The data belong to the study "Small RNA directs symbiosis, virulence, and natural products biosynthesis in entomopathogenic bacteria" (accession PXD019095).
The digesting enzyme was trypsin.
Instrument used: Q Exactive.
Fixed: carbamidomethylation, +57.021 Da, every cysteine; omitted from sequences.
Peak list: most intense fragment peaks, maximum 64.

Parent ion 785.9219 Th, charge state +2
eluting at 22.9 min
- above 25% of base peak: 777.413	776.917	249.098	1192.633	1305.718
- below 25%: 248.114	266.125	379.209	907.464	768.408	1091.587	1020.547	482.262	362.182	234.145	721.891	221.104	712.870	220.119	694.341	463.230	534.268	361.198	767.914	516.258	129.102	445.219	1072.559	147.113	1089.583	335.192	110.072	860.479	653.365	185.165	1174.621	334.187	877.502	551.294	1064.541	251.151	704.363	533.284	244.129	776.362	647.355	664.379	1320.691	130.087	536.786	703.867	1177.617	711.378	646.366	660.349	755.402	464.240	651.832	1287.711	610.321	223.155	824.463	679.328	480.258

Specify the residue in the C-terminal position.
Residue: lysine (K).

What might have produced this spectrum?
* QHITALGRPDFTSK	99%

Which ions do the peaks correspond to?
147.113: y1; 234.145: y2; 335.192: y3; 482.262: y4; 694.341: y6; 907.464: y8; 1020.547: y9; 1091.587: y10; 1192.633: y11; 1305.718: y12; 653.365: y12^2+; 721.891: y13^2+; 266.125: b2; 379.209: b3; 480.258: b4; 551.294: b5; 664.379: b6; 877.502: b8; 1089.583: b10; 712.870: b13^2+; 129.102: y1-H2O; 130.087: y1-NH3; 1174.621: y11-H2O; 1287.711: y12-H2O; 248.114: b2-H2O; 249.098: b2-NH3; 362.182: b3-NH3; 463.230: b4-NH3; 533.284: b5-H2O; 534.268: b5-NH3; 646.366: b6-H2O; 647.355: b6-NH3; 860.479: b8-NH3; 1072.559: b10-NH3; 536.786: b10-NH3^2+; 610.321: b11-NH3^2+; 660.349: b12-H2O^2+; 703.867: b13-H2O^2+; 776.917: precursor-H2O^2+; 777.413: precursor-NH3^2+; 223.155: int HI-CO; 251.151: int HI; 516.258: int RPDF; 110.072: imm H; 464.240: b4-NH3 isotope; 704.363: b13-H2O^2+ isotope

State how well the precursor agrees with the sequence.
The computed m/z is 785.9204; the error is therefore +1.8 ppm.

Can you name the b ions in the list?
b2, b3, b4, b5, b6, b8, b10 and b13.

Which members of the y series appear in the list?
y1, y2, y3, y4, y6, y8, y9, y10, y11, y12 and y13.

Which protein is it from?
Ribonuclease E (rne, A0A6L9JLK5), residues 242 to 255.